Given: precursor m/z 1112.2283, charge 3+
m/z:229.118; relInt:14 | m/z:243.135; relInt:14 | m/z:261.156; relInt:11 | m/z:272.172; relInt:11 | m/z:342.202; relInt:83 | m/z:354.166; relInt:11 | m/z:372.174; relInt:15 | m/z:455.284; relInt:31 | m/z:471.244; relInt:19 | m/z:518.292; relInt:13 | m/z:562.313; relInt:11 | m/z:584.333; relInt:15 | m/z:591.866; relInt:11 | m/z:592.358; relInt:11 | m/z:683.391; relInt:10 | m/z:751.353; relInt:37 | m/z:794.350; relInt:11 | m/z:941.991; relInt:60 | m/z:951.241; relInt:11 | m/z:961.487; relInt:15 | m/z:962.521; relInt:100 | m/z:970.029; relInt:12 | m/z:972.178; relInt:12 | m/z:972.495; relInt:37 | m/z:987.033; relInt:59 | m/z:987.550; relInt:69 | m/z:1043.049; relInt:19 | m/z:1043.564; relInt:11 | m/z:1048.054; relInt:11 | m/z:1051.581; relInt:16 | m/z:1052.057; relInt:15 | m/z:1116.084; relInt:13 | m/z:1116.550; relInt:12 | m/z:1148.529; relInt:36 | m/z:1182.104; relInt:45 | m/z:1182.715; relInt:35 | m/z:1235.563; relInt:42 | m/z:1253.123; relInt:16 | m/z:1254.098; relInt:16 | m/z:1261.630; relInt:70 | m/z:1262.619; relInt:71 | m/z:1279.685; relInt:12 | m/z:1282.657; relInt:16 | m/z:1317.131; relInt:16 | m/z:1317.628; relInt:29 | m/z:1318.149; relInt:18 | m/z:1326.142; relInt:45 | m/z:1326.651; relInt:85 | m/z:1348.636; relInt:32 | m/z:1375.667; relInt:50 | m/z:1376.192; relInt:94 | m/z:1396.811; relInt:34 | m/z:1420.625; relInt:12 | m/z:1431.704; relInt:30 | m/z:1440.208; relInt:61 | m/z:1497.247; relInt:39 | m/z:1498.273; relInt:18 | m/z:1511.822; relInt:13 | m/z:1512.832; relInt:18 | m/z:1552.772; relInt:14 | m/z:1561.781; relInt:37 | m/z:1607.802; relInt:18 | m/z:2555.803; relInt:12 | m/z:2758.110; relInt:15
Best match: LVELEVEC[Carbamidomethyl]MEEPNHLDVDLETRIPVINK isolated at M+1
Chance of being right: 0.90
Alternative assignments: -
Modifications: carbamidomethylation on C8 | Molecular formula: C144H237N37O49S2 | Calculated mass: 3332.6632 Da | Intensity explained: 45% | Bond coverage: 13 of 27 | Protein: Chromodomain-helicase-DNA-binding protein 8 (CHD8, Q9HCK8) | Precursor neutral mass: 3333.663 Da (M+1 peak)
Assignments: 261.156 y2 | 342.202 b3 | 354.166 internal ELE-H2O | 372.174 internal ELE | 455.284 b4 | 471.244 internal VELE | 584.333 b5 | 591.866 y10^2 | 683.391 b6 | 987.033 y17^2 | 1043.049 y18-NH3^2 | 1051.581 y18^2 | 1116.084 y19^2 | 1182.715 y10 | 1253.123 y21-NH3^2 | 1261.630 y21^2 | 1317.131 b22-H2O^2 | 1317.628 b22-NH3^2 | 1326.142 b22^2 | 1326.651 b22^2 M+1 | 1375.667 y23^2 | 1396.811 y12 | 1431.704 y24-NH3^2 | 1440.208 y24^2 | 1511.822 y13 | 1512.832 y13 M+1 | 1552.772 y26-NH3^2

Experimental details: The sample is from Homo sapiens. Experimental condition: strain: U2OS; treatment: hydroxyurea; time: 2 h; extract: His10-SUMO-2 conjugate purification (denaturing). Protein digestion was performed with trypsin. Frag. method: HCD.